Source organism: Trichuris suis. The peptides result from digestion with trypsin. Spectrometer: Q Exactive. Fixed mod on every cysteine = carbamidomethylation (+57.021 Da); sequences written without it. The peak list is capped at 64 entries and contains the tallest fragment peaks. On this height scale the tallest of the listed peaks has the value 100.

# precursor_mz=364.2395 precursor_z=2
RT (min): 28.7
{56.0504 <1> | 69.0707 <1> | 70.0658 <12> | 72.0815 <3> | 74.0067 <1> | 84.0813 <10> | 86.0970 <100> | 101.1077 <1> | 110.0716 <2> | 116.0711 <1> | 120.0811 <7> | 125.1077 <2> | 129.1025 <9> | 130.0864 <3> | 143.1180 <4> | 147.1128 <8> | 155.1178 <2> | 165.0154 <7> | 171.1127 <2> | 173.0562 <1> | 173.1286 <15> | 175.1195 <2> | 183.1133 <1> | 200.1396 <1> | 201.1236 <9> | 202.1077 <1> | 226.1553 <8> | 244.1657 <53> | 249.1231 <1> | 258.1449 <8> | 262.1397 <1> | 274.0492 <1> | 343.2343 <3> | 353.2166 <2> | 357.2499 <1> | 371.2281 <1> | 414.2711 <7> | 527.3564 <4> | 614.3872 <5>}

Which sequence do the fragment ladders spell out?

In neutral form, the 2+ precursor at m/z 364.2395 has a mass of 726.464 Da.

Stepping through the y ions from the C-terminus, beginning from water plus a proton (19.018):
y1 147.1128: +128.0950 = K
y2 244.1657: +97.0529 = P
y3 357.2499: +113.0842 = L/I
y4 414.2711: +57.0212 = G
y5 527.3564: +113.0853 = L/I
y6 614.3872: +87.0308 = S
Last y ion to whole peptide (MH+): 113.08 = L/I

We read the b series from the N-terminus, starting from a proton (1.007):
b2 201.1236: +200.1163 = a gap (could be L/I + S, or T + V, in either order)
b4 371.2281: +170.1045 = a gap (could be A + V, or G + L/I, in either order)
Step from the final b ion to the whole peptide (MH+ - H2O): 338.23 = an unassigned stretch

The peptide assignment is LSIGIPK, for which the calculated mass is 726.464 Da. Telling L from I takes more than these masses.

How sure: 98%
Assigned peaks: 70.0658 imm. P; 84.0813 imm. K-NH3; 86.0970 imm. L/I; 101.1077 imm. K; 129.1025 y1-H2O; 130.0864 y1-NH3; 143.1180 int(IG-CO); 147.1128 y1; 171.1127 int(IG); 173.1286 a2; 183.1133 b2-H2O; 201.1236 b2; 226.1553 y2-H2O; 244.1657 y2; 258.1449 int(SIG); 343.2343 a4; 353.2166 b4-H2O; 357.2499 y3; 371.2281 b4; 414.2711 y4; 527.3564 y5; 614.3872 y6